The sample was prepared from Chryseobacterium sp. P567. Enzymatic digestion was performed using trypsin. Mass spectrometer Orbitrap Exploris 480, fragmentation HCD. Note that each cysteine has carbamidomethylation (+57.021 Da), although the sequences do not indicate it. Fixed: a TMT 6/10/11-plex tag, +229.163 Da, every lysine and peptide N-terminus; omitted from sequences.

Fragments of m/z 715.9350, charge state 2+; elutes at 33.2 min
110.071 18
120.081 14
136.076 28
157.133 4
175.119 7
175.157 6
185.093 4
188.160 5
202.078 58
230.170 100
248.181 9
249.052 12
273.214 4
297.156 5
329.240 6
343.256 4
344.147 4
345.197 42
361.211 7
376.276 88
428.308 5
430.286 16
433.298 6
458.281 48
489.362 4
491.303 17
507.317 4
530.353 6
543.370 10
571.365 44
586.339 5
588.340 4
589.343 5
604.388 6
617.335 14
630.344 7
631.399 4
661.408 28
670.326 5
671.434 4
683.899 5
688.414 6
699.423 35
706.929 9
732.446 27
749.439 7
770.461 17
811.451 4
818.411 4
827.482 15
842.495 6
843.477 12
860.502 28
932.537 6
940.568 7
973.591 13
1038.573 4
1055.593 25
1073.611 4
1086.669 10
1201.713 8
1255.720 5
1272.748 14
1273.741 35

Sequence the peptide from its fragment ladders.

The uncharged mass of the precursor at m/z 715.9350 (2+) is 1429.855 Da.

y-ion series, C-terminus onward, starting at 19.018 (water plus a proton):
y1 376.276: +357.258 = K(+229.16)
y2 491.303: +115.027 = D
y3 604.388: +113.085 = L/I
y4 661.408: +57.020 = G
y5 732.446: +71.038 = A
y6 860.502: +128.056 = Q
y7 973.591: +113.089 = L/I
y8 1086.669: +113.078 = L/I
Subtract the last y ion from the whole peptide (MH+): 344.19 = D with the terminal +229.16

b ions in order from the N-terminus, measured from a proton (1.007):
b1 345.197: +344.190 = D with the terminal +229.16
b2 458.281: +113.084 = L/I
b3 571.365: +113.084 = L/I
b4 699.423: +128.058 = Q
b5 770.461: +71.038 = A
b6 827.482: +57.021 = G
b7 940.568: +113.086 = L/I
b8 1055.593: +115.025 = D
Subtract the last b ion from the whole peptide (MH+, less water): 357.26 = K(+229.16)

Match: DLIQAGLDK, calculated mass 1429.855 Da. The mass differences alone cannot distinguish L from I.

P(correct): 0.99
Peak identities:
mz,ion
230.170,intact tag
345.197,b1
376.276,y1
430.286,a2
458.281,b2
491.303,y2
543.370,a3
571.365,b3
604.388,y3
661.408,y4
671.434,a4
699.423,b4
706.929,precursor-H2O++
732.446,y5
770.461,b5
827.482,b6
842.495,y6-H2O
843.477,y6-NH3
860.502,y6
940.568,b7
973.591,y7
1038.573,b8-NH3
1055.593,b8
1086.669,y8